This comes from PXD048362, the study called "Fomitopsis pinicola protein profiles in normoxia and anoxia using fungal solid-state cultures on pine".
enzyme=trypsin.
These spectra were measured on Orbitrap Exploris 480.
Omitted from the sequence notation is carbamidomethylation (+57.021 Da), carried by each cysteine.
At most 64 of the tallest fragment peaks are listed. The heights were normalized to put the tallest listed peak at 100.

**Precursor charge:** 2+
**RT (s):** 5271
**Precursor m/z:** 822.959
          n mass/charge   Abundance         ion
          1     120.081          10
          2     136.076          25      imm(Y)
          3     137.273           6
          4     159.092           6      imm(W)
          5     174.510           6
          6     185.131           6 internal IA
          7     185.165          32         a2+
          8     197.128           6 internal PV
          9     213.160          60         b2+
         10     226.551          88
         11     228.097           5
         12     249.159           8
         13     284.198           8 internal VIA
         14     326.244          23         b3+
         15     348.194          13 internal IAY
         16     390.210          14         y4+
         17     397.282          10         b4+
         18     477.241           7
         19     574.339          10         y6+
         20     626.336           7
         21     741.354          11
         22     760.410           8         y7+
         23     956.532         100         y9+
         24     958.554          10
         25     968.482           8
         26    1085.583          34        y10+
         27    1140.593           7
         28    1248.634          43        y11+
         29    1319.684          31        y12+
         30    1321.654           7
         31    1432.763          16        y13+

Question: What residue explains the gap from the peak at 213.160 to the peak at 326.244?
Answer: The match is leucine or isoleucine (L/I): gap 113.084, residue mass 113.084.

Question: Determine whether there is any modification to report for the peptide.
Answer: No, nothing to report.

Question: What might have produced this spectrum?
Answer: IVIAYEPVWAIGTGR
Match probability: 0.99

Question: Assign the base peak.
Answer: m/z 956.532 corresponds to y9+, i.e. the last 9 residues (PVWAIGTGR), charge 1+.

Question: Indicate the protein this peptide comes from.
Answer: Triosephosphate isomerase (FOMPIDRAFT_1057692, S8FUL8, Fomitopsis schrenkii), residues 162 to 176.

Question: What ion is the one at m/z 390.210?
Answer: m/z: 390.210 | Ion: y4+ | Description: the last 4 residues (GTGR), charge 1+